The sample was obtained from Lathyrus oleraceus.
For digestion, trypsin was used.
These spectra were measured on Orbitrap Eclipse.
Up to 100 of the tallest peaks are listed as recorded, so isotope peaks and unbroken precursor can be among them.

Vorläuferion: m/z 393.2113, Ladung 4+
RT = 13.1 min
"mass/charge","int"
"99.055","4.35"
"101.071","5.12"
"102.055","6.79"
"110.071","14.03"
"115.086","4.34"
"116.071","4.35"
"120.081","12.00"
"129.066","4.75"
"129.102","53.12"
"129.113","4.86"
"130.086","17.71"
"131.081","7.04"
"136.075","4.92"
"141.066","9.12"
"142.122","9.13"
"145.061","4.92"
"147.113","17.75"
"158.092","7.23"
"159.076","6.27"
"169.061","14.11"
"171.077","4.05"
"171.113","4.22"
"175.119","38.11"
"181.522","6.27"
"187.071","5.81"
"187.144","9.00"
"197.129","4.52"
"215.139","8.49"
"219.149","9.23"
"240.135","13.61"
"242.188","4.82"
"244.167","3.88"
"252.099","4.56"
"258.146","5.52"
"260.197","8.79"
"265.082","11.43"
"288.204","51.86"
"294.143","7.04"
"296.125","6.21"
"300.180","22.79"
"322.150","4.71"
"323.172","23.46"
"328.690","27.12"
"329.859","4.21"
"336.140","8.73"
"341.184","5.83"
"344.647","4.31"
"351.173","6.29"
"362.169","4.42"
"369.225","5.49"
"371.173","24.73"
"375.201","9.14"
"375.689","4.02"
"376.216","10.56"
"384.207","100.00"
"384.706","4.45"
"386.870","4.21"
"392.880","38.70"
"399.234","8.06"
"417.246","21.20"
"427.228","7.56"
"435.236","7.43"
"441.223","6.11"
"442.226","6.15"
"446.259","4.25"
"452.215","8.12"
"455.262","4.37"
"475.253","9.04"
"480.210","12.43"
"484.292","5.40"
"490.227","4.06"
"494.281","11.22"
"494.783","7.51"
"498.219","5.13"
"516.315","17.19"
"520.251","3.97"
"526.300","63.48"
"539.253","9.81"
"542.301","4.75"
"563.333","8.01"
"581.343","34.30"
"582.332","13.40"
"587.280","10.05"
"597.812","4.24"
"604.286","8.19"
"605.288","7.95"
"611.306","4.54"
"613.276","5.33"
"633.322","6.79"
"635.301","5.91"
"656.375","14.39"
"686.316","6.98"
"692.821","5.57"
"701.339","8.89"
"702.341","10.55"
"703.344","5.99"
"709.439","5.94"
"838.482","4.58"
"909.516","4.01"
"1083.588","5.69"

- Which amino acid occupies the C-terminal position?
  Residue: lysine (K).

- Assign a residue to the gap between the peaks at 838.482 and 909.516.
  For a gap of 71.034, the match is alanine (A), with residue mass 71.037.

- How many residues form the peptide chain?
  Residues: 15.

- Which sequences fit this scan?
  LTGSQSSAEKPSHLK
P(correct): 0.99

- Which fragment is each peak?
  {"101.071": "immonium Q", "102.055": "immonium E", "110.071": "immonium H", "129.102": "y1-H2O", "130.086": "y1-NH3", "147.113": "y1", "187.144": "a2", "197.129": "b2-H2O", "215.139": "b2", "242.188": "y2-H2O", "244.167": "a3", "260.197": "y2", "341.184": "b4-H2O", "446.259": "y8-H2O^2+", "455.262": "y8^2+", "475.253": "b14^3+", "484.292": "y4", "542.301": "y10^2+", "563.333": "y5-H2O", "581.343": "y5", "587.280": "b12^2+", "597.812": "y11-NH3^2+", "709.439": "y6", "838.482": "y7", "909.516": "y8", "1083.588": "y10"}